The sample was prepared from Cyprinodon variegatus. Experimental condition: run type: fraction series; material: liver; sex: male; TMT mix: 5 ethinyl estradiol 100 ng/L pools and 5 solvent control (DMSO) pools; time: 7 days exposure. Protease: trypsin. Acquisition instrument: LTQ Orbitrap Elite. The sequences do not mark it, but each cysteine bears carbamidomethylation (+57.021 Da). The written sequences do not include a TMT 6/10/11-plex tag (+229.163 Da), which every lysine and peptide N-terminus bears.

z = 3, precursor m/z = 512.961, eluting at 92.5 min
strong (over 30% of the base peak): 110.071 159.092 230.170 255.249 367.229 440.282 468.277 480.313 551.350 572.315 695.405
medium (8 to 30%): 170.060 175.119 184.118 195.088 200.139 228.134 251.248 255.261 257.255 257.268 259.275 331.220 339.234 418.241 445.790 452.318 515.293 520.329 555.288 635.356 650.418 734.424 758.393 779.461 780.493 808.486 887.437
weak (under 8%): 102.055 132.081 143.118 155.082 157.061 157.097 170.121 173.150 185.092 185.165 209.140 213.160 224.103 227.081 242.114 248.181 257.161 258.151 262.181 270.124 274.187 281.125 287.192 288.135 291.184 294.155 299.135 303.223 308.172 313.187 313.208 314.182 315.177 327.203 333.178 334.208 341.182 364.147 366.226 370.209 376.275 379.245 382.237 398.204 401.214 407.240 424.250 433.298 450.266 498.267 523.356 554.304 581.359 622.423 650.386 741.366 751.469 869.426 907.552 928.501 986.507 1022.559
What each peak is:
175.12  y1 +R
274.19  y2 +V
418.24  y4 +SG
515.29  y5 +P
258.15  y5(2+)
572.32  y6 +G
758.39  y7 +W
887.44  y8 +E
986.51  y9 +V
367.23  b1 +H
184.12  b1(2+)
480.31  b2 +L
551.35  b3 +A
650.42  b4 +V
779.46  b5 +E
1022.56  b7 +WG
257.16  y2-NH3
314.18  y3-NH3
401.21  y4-NH3
498.27  y5-NH3
554.30  y6-H2O
555.29  y6-NH3
741.37  y7-NH3
869.43  y8-H2O
339.23  a1
452.32  a2
523.36  a3
622.42  a4
751.47  a5
155.08  internal-GP
157.10  internal-GV
185.09  internal-PS
224.10  internal-GPS-H2O
242.11  internal-GPS
299.14  internal-GPSG
341.18  internal-PSGV
102.06  immonium E
110.07  immonium H
159.09  immonium W
230.17  intact tag
Possible sequences:
  HLAVEWGPSGVR, probable
Modified residues: only the fixed ones; Molecular formula: C67[13C]4H110N19[15N]O18; Calculated monoisotopic mass: 1535.8412 Da; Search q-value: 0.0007; Protein match: Peroxisomal 2,4-dienoyl-CoA reductase [(3E)-enoyl-CoA-producing] (A0A3Q2DM43); Protein positions: 197-208